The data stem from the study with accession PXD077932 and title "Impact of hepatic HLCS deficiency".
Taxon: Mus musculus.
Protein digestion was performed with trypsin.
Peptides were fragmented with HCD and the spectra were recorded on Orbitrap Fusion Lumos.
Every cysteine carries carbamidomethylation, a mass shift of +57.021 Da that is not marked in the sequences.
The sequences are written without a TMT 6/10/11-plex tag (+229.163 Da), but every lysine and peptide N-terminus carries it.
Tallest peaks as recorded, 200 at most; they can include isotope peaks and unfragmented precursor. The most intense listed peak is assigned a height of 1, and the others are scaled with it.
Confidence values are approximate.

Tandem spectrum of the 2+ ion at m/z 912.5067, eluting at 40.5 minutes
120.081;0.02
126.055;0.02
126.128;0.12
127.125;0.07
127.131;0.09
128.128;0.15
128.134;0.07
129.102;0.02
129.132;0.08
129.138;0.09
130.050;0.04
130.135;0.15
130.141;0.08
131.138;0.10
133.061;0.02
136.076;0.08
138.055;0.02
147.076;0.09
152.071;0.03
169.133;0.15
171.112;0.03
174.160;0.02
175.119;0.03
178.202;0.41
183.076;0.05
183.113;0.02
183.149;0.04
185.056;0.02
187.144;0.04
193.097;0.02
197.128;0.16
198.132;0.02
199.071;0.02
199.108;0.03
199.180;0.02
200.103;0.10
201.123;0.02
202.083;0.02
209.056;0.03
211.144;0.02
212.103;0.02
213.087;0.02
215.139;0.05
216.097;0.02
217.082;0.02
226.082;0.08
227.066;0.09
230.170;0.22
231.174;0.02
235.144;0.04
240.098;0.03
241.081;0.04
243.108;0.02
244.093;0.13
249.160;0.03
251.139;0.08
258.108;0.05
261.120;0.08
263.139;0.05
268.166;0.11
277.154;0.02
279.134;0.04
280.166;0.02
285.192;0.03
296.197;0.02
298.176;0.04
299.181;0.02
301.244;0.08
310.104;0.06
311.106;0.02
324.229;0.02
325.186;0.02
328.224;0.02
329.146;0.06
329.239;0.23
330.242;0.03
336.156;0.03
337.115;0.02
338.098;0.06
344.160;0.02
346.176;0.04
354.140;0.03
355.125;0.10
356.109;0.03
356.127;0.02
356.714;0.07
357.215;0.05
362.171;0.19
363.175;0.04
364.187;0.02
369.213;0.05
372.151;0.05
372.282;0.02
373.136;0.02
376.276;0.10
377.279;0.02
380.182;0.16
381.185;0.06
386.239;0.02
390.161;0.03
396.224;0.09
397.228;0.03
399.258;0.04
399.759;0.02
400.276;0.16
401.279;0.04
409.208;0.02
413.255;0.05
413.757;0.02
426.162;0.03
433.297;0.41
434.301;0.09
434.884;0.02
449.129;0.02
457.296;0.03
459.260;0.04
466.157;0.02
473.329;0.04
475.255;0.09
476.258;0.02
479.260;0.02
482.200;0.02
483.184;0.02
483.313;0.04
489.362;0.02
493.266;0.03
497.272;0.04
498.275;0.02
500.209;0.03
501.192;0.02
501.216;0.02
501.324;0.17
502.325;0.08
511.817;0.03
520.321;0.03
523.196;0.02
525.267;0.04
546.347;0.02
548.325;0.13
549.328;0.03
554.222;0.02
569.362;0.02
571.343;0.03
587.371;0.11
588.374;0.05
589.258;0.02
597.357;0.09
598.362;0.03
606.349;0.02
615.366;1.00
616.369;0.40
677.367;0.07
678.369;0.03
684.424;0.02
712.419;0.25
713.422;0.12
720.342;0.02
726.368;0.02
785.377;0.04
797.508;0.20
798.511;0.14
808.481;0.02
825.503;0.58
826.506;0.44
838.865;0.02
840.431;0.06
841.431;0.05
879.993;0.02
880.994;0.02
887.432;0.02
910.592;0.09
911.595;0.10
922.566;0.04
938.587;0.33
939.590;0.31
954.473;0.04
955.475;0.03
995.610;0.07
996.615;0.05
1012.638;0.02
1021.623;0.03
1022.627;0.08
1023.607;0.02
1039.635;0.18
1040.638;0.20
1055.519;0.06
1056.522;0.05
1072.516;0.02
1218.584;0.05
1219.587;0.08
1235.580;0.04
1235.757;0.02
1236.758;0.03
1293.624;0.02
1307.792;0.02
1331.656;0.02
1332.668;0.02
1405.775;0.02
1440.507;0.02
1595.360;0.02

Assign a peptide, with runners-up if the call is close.
VATNPIITPVAQENQ
Est. probability: 99%
Runners-up: none in contention

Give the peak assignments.
reporter ion at 126.128, reporter ion at 127.125, reporter ion at 127.131, reporter ion at 128.128, reporter ion at 128.134, reporter ion at 129.132, reporter ion at 129.138, reporter ion at 130.135, reporter ion at 130.141, reporter ion at 131.138, y1 at 147.076, tag ion at 230.170, tag ion 13C at 231.174, y2-H2O at 243.108, y2-NH3 at 244.093, y2 at 261.120, PVA internal at 268.166, TPV-H2O internal at 280.166, TPV internal at 298.176, a1 at 301.244, PII internal at 324.229, NPI internal at 325.186, IIT internal at 328.224, AQE internal at 329.146, b1 at 329.239, b1 13C at 330.242, TPVA internal at 369.213, y3-H2O at 372.151, a2 at 372.282, y3-NH3 at 373.136, y3 at 390.161, PVAQ internal at 396.224, PVAQ internal 13C at 397.228, b2 at 400.276, b2 13C at 401.279, a3 at 473.329, b3-H2O at 483.313, y4-H2O at 500.209, y4-NH3 at 501.192, y4-H2O 13C at 501.216, b3 at 501.324, b3 13C at 502.325, PVAQE internal at 525.267, a4 at 587.371, a4 13C at 588.374, y5 at 589.258, b4-H2O at 597.357, b4-H2O 13C at 598.362, b4 at 615.366, b4 13C at 616.369, a5 at 684.424, b5 at 712.419, b5 13C at 713.422, y7 at 785.377, a6 at 797.508, a6 13C at 798.511, b6-NH3 at 808.481, b6 at 825.503, b6 13C at 826.506, a7 at 910.592, a7 13C at 911.595, b7 at 938.587, b7 13C at 939.590, b8-H2O at 1021.623, b8 at 1039.635, b8 13C at 1040.638, b10 at 1235.757, b10 13C at 1236.758